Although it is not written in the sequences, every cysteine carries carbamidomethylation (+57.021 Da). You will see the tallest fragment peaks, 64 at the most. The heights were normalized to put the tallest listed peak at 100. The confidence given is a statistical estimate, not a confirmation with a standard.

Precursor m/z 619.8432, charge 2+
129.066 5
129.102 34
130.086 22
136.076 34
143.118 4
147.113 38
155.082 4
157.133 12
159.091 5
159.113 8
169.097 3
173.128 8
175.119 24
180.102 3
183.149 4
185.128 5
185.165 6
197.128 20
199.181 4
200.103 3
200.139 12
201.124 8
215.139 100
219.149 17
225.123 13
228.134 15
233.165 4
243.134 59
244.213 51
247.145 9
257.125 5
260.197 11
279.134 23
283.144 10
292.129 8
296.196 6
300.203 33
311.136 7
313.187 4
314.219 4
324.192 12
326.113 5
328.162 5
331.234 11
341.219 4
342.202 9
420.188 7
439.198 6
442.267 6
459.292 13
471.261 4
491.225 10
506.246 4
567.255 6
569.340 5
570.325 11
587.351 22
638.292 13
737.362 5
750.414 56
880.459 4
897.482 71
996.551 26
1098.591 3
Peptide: ELVFYQQAIK [99%]
PTMs: none
Monoisotopic mass: 1237.6707 Da
Intensity explained: 69%
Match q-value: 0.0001
From protein: rRNA processing protein, putative (EHI_055830, B1N2M7)
Protein positions: 61-70
Protein's organism: Entamoeba histolytica
Fragment annotation: a2 = 215.139, y7 = 897.482, b2 = 243.134, y6 = 750.414, y1 = 147.113, Y immonium = 136.076, y1-H2O = 129.102, y8 = 996.551, y1-NH3 = 130.086, y5 = 587.351, int. VF-CO = 219.149, b2-H2O = 225.123, y4 = 459.292, b3-H2O = 324.192, int. AI-CO = 157.133, y3 = 331.234, y2 = 260.197, y5-NH3 = 570.325, int. FY-CO = 283.144, int. YQQA = 491.225, int. VF = 247.145, b3 = 342.202, int. YQ = 292.129, int. FY = 311.136, int. YQQ = 420.188, y4-NH3 = 442.267, int. FYQ = 439.198, int. FYQQ = 567.255, int. QQ = 257.125, int. AI = 185.128, int. QQA = 328.162, int. QAI = 313.187, b4-H2O = 471.261, y7-NH3 = 880.459, int. QA = 200.103

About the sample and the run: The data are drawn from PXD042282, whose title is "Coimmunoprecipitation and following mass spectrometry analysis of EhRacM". Organism(s): Entamoeba histolytica HM-1:IMSS. Experimental condition: strain: HM-1:IMSS; material: trophozoites; genotype: empty vector (pEhEx-HA mock); treatment: DSP crosslinking; medium: BIS medium; extract: anti-HA co-immunoprecipitation eluate. Digested with trypsin. Spectra from Orbitrap Fusion Lumos.